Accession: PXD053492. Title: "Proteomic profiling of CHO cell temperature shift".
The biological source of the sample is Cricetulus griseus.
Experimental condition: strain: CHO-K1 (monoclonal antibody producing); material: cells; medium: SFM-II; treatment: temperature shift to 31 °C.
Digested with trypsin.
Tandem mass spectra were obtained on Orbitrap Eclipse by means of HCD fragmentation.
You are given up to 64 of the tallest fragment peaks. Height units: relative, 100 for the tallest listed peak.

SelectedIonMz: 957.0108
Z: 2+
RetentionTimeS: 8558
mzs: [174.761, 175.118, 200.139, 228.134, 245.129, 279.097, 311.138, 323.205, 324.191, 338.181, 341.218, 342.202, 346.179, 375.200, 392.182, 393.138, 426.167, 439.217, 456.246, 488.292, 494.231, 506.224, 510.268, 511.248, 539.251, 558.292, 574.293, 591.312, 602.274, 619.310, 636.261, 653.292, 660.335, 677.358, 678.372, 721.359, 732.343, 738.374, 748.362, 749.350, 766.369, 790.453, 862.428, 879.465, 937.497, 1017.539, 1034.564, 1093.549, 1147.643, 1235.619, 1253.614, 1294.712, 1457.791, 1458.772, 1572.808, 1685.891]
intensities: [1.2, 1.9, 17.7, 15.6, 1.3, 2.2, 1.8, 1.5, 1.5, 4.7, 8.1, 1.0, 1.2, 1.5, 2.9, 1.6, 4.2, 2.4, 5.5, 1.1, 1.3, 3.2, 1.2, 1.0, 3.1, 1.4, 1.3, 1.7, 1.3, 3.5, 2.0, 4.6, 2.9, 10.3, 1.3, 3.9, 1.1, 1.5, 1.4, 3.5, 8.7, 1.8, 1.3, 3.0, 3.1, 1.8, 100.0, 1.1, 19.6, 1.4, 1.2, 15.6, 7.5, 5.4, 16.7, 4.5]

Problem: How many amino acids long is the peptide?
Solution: It has 15 residues.

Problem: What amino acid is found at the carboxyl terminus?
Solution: Arginine, i.e. R.

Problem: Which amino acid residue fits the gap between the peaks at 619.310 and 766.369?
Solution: Delta = 147.059; match: phenylalanine (F) (residue mass 147.068).

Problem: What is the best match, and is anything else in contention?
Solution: NLIDYFIPFLPLEYR
Estimated confidence: confident, 99%
Close rivals: -

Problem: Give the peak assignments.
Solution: 175.118 [y1] | 338.181 [y2] | 677.358 [y5] | 790.453 [y6] | 937.497 [y7] | 1034.564 [y8] | 1147.643 [y9] | 1294.712 [y10] | 1457.791 [y11] | 1572.808 [y12] | 1685.891 [y13] | 228.134 [b2] | 341.218 [b3] | 456.246 [b4] | 619.310 [b5] | 766.369 [b6] | 879.465 [b7] | 660.335 [y5-NH3] | 1017.539 [y8-NH3] | 323.205 [b3-H2O] | 324.191 [b3-NH3] | 439.217 [b4-NH3] | 602.274 [b5-NH3] | 748.362 [b6-H2O] | 749.350 [b6-NH3] | 862.428 [b7-NH3] | 200.139 [a2] | 591.312 [a5] | 245.129 [internal PF] | 279.097 [internal DY] | 311.138 [internal YF] | 342.202 [internal LID] | 392.182 [internal IDY] | 426.167 [internal DYF] | 539.251 [internal IDYF]

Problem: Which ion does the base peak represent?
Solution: m/z 1034.564 corresponds to y8, i.e. the last 8 residues (PFLPLEYR), charge 1+.